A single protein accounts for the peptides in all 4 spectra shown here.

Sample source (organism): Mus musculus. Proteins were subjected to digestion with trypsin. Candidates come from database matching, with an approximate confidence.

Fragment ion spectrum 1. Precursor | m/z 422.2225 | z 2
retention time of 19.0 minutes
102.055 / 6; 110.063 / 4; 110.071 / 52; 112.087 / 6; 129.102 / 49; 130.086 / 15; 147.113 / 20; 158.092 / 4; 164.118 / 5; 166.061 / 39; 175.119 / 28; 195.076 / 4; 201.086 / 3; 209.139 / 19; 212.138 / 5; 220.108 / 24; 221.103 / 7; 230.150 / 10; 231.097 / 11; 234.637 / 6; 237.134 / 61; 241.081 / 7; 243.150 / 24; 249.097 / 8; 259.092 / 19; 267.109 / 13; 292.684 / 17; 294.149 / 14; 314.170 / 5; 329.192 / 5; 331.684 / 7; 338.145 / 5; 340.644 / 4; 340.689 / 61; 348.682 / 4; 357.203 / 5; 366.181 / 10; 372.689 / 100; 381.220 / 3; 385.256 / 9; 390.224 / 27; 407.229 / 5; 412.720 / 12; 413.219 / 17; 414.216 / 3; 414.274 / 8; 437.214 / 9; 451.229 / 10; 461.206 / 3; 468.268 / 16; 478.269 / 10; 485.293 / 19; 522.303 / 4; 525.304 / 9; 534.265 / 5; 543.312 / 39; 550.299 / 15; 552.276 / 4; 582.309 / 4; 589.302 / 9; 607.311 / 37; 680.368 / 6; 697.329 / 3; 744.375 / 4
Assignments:
m/z 147.113: y1+
m/z 294.149: y2+
m/z 407.229: y3+
m/z 478.269: y4+
m/z 607.311: y5+
m/z 744.375: y6+
m/z 372.689: y6++
m/z 237.134: b2+
m/z 366.181: b3+
m/z 437.214: b4+
m/z 550.299: b5+
m/z 697.329: b6+
m/z 129.102: y1-H2O+
m/z 130.086: y1-NH3+
m/z 230.150: y2-CH4SO+
m/z 414.274: y4-CH4SO+
m/z 543.312: y5-CH4SO+
m/z 589.302: y5-H2O+
m/z 680.368: y6-CH4SO+
m/z 340.689: y6-CH4SO++
m/z 209.139: a2+
m/z 522.303: a5+
m/z 390.224: precursor-CH4SO++
m/z 413.219: precursor-H2O++
m/z 201.086: int. EA
m/z 249.097: int. HE-H2O
m/z 267.109: int. HE
m/z 314.170: int. EAL
m/z 338.145: int. HEA
m/z 451.229: int. HEAL
m/z 461.206: int. EALM(ox)
m/z 102.055: immonium E
m/z 110.071: immonium H
Sequence: VHEALM(ox)K
Match probability: 99%

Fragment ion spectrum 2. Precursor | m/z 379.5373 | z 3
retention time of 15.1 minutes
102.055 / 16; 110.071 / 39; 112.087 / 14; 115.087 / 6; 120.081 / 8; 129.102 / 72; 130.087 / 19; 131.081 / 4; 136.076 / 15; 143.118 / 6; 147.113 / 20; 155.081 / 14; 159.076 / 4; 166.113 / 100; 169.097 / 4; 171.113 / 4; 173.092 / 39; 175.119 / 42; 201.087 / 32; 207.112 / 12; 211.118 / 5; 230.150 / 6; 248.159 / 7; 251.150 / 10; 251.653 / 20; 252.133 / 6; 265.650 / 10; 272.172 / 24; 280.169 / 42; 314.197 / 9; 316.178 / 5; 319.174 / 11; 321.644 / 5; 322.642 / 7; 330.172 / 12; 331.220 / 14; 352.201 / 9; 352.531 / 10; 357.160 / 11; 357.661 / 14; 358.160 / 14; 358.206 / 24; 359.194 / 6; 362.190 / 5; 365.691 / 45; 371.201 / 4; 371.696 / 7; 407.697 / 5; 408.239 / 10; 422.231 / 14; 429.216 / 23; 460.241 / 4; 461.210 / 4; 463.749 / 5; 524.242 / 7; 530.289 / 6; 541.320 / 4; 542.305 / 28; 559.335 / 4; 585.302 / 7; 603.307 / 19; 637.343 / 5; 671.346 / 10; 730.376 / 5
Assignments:
m/z 147.113: y1+
m/z 530.289: b4+
m/z 265.650: b4++
m/z 330.172: b5++
m/z 730.376: b6+
m/z 365.691: b6++
m/z 422.231: b7++
m/z 129.102: y1-H2O+
m/z 130.087: y1-NH3+
m/z 230.150: y2-CH4SO+
m/z 358.206: precursor-CH4SO+++
m/z 102.055: immonium E
m/z 110.071: immonium H
m/z 112.087: immonium R-NH3
Sequence: HRVHEALM(ox)K
Match probability: 95%

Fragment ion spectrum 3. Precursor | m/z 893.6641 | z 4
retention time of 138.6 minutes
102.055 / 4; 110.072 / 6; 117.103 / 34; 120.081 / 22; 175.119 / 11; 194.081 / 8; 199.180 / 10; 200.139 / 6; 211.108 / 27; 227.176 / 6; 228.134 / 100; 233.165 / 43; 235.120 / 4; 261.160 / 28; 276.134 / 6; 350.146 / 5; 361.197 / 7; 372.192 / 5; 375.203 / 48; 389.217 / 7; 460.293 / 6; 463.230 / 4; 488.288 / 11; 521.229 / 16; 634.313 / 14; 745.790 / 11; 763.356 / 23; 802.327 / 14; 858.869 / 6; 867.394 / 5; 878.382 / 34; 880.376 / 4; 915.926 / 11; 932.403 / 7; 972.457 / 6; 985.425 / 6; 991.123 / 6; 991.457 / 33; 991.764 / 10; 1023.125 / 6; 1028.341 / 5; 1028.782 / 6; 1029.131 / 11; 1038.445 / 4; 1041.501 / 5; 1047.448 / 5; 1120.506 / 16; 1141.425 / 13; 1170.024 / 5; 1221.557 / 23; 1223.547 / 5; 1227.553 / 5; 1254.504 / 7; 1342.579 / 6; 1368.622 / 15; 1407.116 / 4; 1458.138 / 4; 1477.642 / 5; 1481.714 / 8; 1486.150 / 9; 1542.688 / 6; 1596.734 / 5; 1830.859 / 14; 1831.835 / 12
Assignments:
m/z 175.119: y1+
m/z 361.197: y2+
m/z 521.229: y3+
m/z 634.313: y4+
m/z 763.356: y5+
m/z 878.382: y6+
m/z 991.457: y7+
m/z 1120.506: y8+
m/z 1221.557: y9+
m/z 1368.622: y10+
m/z 1481.714: y11+
m/z 1596.734: y12+
m/z 867.394: y13++
m/z 1830.859: y14+
m/z 915.926: y14++
m/z 972.457: y15++
m/z 1227.553: y19++
m/z 1342.579: y21++
m/z 1407.116: y22++
m/z 1486.150: y24++
m/z 1542.688: y25++
m/z 1028.782: y25+++
m/z 228.134: b2+
m/z 375.203: b3+
m/z 488.288: b4+
m/z 1477.642: y24-NH3++
m/z 211.108: b2-NH3+
m/z 200.139: a2+
m/z 460.293: a4+
m/z 199.180: int. IL-CO
m/z 227.176: int. IL
m/z 233.165: int. FI-CO
m/z 235.120: int. PH
m/z 261.160: int. FI
m/z 276.134: int. QF
m/z 350.146: int. PHD
m/z 389.217: int. QFI
m/z 463.230: int. LPHD
m/z 102.055: immonium E
m/z 110.072: immonium H
m/z 120.081: immonium F
Sequence: VQFILGTEDDDEEHLPHDLFTELDEIC(cam)WR
Match probability: 99%

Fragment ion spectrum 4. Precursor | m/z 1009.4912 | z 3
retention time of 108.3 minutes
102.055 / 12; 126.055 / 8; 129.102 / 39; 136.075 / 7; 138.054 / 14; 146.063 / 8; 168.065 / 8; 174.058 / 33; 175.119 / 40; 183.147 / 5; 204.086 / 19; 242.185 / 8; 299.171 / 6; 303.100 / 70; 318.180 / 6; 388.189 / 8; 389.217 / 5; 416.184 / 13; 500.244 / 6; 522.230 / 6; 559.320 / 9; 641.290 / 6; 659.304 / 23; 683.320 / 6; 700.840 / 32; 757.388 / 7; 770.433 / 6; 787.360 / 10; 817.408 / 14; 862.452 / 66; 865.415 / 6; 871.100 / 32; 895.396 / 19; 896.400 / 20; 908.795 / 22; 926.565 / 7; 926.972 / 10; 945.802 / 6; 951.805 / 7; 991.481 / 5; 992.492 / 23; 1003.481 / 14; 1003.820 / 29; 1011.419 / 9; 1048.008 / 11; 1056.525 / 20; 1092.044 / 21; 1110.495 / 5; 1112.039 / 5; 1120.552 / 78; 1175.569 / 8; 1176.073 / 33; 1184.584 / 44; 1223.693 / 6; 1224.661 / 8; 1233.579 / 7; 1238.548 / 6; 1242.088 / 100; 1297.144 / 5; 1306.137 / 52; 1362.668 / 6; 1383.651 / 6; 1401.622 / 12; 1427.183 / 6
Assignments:
m/z 175.119: y1+
m/z 389.217: y3+
m/z 559.320: y5+
m/z 817.408: y7+
m/z 700.840: y12++
m/z 757.388: y13++
m/z 862.452: y15++
m/z 926.972: y16++
m/z 992.492: y17++
m/z 1056.525: y18++
m/z 1092.044: y19++
m/z 1120.552: y20++
m/z 1184.584: y21++
m/z 1242.088: y22++
m/z 1306.137: y23++
m/z 871.100: y23+++
m/z 1362.668: y24++
m/z 908.795: y24+++
m/z 1427.183: y25++
m/z 951.805: y25+++
m/z 174.058: b1+
m/z 303.100: b2+
m/z 416.184: b3+
m/z 659.304: b5+
m/z 787.360: b6+
m/z 1048.008: b18++
m/z 1383.651: y12-NH3+
m/z 1112.039: y20-NH3++
m/z 1175.569: y21-H2O++
m/z 1176.073: y21-NH3++
m/z 1233.579: y22-NH3++
m/z 1297.144: y23-H2O++
m/z 641.290: b5-H2O+
m/z 146.063: a1+
m/z 388.189: a3+
m/z 1003.481: precursor-H2O+++
m/z 1003.820: precursor-NH3+++
m/z 242.185: int. IK
m/z 102.055: immonium E
Sequence: (ac)-MEIKDQGAQMEPLLPTRNDEEAVVDR
Match probability: 99%

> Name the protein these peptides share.
Sodium-driven chloride bicarbonate exchanger (Slc4a10, Q5DTL9).

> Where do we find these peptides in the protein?
MEIKDQGAQMEPLLPTRNDEEAVVDR (1-26), VQFILGTEDDDEEHLPHDLFTELDEICWR (99-127), HRVHEALMK (211-219), VHEALMK (213-219).

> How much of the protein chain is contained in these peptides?
6% of the sequence (64 out of 1118 residues).